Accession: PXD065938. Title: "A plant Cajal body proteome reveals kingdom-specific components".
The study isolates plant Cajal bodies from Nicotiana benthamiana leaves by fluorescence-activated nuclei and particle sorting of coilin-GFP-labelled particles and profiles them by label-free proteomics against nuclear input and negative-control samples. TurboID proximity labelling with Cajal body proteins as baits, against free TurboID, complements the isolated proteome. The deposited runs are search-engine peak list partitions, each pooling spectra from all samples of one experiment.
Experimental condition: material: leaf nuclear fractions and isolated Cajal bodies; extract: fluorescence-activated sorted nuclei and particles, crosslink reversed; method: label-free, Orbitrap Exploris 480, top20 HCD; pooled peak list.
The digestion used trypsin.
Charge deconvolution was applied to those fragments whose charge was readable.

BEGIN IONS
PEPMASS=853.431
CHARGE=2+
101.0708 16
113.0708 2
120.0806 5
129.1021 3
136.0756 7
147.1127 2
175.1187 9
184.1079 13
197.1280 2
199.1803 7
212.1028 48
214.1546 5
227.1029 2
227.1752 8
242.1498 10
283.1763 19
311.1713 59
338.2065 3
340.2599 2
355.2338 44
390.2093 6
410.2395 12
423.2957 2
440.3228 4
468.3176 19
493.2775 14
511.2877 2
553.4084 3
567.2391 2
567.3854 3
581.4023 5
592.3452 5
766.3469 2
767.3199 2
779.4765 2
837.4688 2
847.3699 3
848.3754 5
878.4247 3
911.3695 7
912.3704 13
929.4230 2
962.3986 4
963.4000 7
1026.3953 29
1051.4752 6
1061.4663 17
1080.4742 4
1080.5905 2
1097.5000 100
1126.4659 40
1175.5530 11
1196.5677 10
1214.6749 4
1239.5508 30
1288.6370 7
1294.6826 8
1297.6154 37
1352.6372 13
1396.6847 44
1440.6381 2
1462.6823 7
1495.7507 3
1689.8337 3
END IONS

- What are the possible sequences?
  LLQIIVDGSC[+57.0215]DM[+15.9949]AVR
Posterior probability: 99%
Competing matches: none close

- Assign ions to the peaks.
  imm(Q) (101.0708) | y(1) (175.1187) | a(2) (199.1803) | b(2) (227.1752) | b(3)-NH3 (338.2065) | b(3) (355.2338) | a(4) (440.3228) | b(4) (468.3176) | a(5) (553.4084) | b(5) (581.4023) | y(6) (767.3199) | y(8)-CH4SO (847.3699) | y(8) (911.3695) | y(9)-CH4SO (962.3986) | y(9) (1026.3953) | y(10)-CH4SO (1061.4663)

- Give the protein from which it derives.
  Probable importin-7 homolog (LOC104242680, A0A1U7Y280, Nicotiana sylvestris), residues 41 to 55 (shared; other genes: 2).

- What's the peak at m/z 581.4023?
  Identity of m/z 581.4023: b(5) - the first 5 residues (LLQII), charge 1+.